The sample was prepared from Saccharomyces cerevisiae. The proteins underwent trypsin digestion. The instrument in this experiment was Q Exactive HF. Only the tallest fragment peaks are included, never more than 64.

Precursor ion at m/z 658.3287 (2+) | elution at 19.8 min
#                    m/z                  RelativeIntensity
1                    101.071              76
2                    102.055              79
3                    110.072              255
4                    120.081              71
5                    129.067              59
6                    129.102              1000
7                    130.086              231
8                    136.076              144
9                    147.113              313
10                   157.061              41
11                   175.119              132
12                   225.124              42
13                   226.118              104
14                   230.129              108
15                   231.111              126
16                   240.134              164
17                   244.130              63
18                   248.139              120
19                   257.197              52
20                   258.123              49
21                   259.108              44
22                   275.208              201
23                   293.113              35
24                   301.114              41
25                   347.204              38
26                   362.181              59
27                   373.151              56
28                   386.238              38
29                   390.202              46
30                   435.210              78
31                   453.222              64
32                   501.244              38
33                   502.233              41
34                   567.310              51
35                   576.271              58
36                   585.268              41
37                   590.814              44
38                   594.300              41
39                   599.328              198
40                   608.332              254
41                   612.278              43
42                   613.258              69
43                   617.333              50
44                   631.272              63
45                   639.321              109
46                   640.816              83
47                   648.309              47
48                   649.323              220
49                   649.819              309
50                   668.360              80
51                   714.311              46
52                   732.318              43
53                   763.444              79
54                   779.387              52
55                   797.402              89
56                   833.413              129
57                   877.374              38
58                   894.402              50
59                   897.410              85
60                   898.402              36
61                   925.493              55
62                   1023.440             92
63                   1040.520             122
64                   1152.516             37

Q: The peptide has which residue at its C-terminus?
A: The residue is lysine (K).

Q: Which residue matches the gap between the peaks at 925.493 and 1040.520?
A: The match is aspartate (D): gap 115.027, residue mass 115.027.

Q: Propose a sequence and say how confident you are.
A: QFDKETYEKK
Probability correct: 99%

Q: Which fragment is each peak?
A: 147.113: y(1); 275.208: y(2); 567.310: y(4); 668.360: y(5); 797.402: y(6); 925.493: y(7); 1040.520: y(8); 594.300: y(9)^2; 648.309: b(5); 585.268: b(9)^2; 129.102: y(1)-18; 130.086: y(1)-17; 257.197: y(2)-18; 386.238: y(3)-18; 779.387: y(6)-18; 390.202: y(6)-18^2; 258.123: b(2)-18; 259.108: b(2)-17; 373.151: b(3)-18; 501.244: b(4)-18; 502.233: b(4)-17; 631.272: b(5)-17; 732.318: b(6)-17; 894.402: b(7)-18; 1023.440: b(8)-18; 1152.516: b(9)-17; 576.271: b(9)-18^2; 101.071: a(1); 248.139: a(2); 649.323: precursor-18^2; 649.819: precursor-17^2; 244.130: DK internal; 293.113: YE internal; 102.055: Imm-E; 120.081: Imm-F; 136.076: Imm-Y

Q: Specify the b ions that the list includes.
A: b5 and b9.